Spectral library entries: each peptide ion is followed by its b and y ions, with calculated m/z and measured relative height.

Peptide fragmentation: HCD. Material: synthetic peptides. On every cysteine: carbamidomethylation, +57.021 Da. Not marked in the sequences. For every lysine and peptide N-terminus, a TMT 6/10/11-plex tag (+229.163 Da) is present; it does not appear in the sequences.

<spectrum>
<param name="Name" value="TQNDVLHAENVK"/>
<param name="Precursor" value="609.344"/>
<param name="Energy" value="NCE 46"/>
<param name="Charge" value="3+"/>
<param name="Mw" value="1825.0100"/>
<peaks>
<pt Mz="688.3463" height="100" assignment="b4"/>
<pt Mz="787.4147" height="27" assignment="b5"/>
<pt Mz="376.2757" height="25" assignment="y1"/>
<pt Mz="459.2765" height="12" assignment="b2"/>
<pt Mz="900.4988" height="12" assignment="b6"/>
<pt Mz="789.4668" height="11" assignment="y5"/>
<pt Mz="331.2179" height="10" assignment="b1"/>
<pt Mz="475.3441" height="9" assignment="y2"/>
<pt Mz="589.3871" height="9" assignment="y3"/>
<pt Mz="573.3194" height="8" assignment="b3"/>
<pt Mz="718.4297" height="8" assignment="y4"/>
<pt Mz="926.5257" height="2" assignment="y6"/>
<pt Mz="519.2825" height="1" assignment="b7++"/>
</peaks>
</spectrum>

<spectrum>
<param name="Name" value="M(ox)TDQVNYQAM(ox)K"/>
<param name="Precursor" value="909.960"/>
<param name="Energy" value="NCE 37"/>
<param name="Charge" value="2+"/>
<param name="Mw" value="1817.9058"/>
<peaks>
<pt Mz="376.2757" height="100" assignment="y1"/>
<pt Mz="593.2802" height="42" assignment="b3"/>
<pt Mz="377.2056" height="30" assignment="b1"/>
<pt Mz="721.3388" height="29" assignment="b4"/>
<pt Mz="999.5131" height="25" assignment="y6"/>
<pt Mz="594.3483" height="24" assignment="y3"/>
<pt Mz="1341.6670" height="23" assignment="y9"/>
<pt Mz="820.4072" height="22" assignment="b5"/>
<pt Mz="523.3112" height="21" assignment="y2"/>
<pt Mz="934.4501" height="20" assignment="b6"/>
<pt Mz="1226.6400" height="18" assignment="y8"/>
<pt Mz="885.4702" height="16" assignment="y5"/>
<pt Mz="722.4068" height="15" assignment="y4"/>
<pt Mz="1097.5134" height="15" assignment="b7"/>
<pt Mz="1098.5815" height="12" assignment="y7"/>
<pt Mz="1225.5720" height="11" assignment="b8"/>
<pt Mz="478.2533" height="9" assignment="b2"/>
<pt Mz="1296.6091" height="9" assignment="b9"/>
<pt Mz="1442.7147" height="8" assignment="y10"/>
</peaks>
</spectrum>

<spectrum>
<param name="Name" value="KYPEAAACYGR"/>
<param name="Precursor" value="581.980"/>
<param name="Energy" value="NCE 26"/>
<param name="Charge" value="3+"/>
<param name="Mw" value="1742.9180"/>
<peaks>
<pt Mz="375.7494" height="100" assignment="b2++"/>
<pt Mz="488.7970" height="60" assignment="b4++"/>
<pt Mz="675.3680" height="47" assignment="b8++"/>
<pt Mz="994.4411" height="45" assignment="y9"/>
<pt Mz="785.4104" height="36" assignment="b10++"/>
<pt Mz="595.3527" height="33" assignment="b7++"/>
<pt Mz="294.2177" height="32" assignment="b1++"/>
<pt Mz="768.3458" height="32" assignment="y7"/>
<pt Mz="524.3156" height="28" assignment="b5++"/>
<pt Mz="559.8342" height="26" assignment="b6++"/>
<pt Mz="175.1190" height="20" assignment="y1"/>
<pt Mz="497.7242" height="18" assignment="y9++"/>
<pt Mz="756.8997" height="16" assignment="b9++"/>
<pt Mz="697.3086" height="15" assignment="y6"/>
<pt Mz="626.2715" height="11" assignment="y5"/>
<pt Mz="750.4915" height="10" assignment="b2"/>
<pt Mz="1157.5044" height="10" assignment="y10"/>
<pt Mz="555.2344" height="7" assignment="y4"/>
<pt Mz="897.3883" height="6" assignment="y8"/>
<pt Mz="579.2559" height="5" assignment="y10++"/>
<pt Mz="395.2037" height="4" assignment="y3"/>
<pt Mz="424.2757" height="4" assignment="b3++"/>
<pt Mz="587.4281" height="4" assignment="b1"/>
<pt Mz="232.1404" height="3" assignment="y2"/>
</peaks>
</spectrum>

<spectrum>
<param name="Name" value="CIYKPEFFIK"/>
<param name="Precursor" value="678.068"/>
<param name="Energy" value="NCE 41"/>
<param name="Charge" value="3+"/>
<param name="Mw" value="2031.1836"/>
<peaks>
<pt Mz="376.2757" height="100" assignment="y1"/>
<pt Mz="1009.5920" height="64" assignment="y6"/>
<pt Mz="390.2009" height="60" assignment="b1"/>
<pt Mz="489.3598" height="36" assignment="y2"/>
<pt Mz="503.2849" height="30" assignment="b2"/>
<pt Mz="666.3483" height="28" assignment="b3"/>
<pt Mz="512.3067" height="26" assignment="b4++"/>
<pt Mz="625.3544" height="24" assignment="b6++"/>
<pt Mz="636.4282" height="23" assignment="y3"/>
<pt Mz="783.4966" height="20" assignment="y4"/>
<pt Mz="698.8886" height="16" assignment="b7++"/>
<pt Mz="772.4228" height="14" assignment="b8++"/>
<pt Mz="912.5392" height="7" assignment="y5"/>
<pt Mz="683.9286" height="6" assignment="y7++"/>
<pt Mz="765.4603" height="6" assignment="y8++"/>
<pt Mz="822.0023" height="5" assignment="y9++"/>
<pt Mz="1023.6061" height="4" assignment="b4"/>
</peaks>
</spectrum>

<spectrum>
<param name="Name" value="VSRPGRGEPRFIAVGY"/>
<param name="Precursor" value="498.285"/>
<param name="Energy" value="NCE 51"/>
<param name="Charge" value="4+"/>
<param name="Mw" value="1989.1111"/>
<peaks>
<pt Mz="182.0812" height="100" assignment="y1"/>
<pt Mz="239.1026" height="26" assignment="y2"/>
<pt Mz="329.2386" height="17" assignment="b1"/>
<pt Mz="286.6895" height="16" assignment="b3++"/>
<pt Mz="441.2599" height="15" assignment="b10+++"/>
<pt Mz="583.3356" height="15" assignment="b9++"/>
<pt Mz="416.2707" height="13" assignment="b2"/>
<pt Mz="534.8092" height="11" assignment="b8++"/>
<pt Mz="389.2262" height="10" assignment="b9+++"/>
<pt Mz="356.8752" height="9" assignment="b8+++"/>
<pt Mz="490.2827" height="9" assignment="b11+++"/>
<pt Mz="441.7772" height="3" assignment="b6++"/>
<pt Mz="527.9774" height="3" assignment="b12+++"/>
<pt Mz="572.3718" height="3" assignment="b3"/>
<pt Mz="294.8539" height="2" assignment="b6+++"/>
<pt Mz="313.8611" height="2" assignment="b7+++"/>
<pt Mz="363.7266" height="2" assignment="b5++"/>
</peaks>
</spectrum>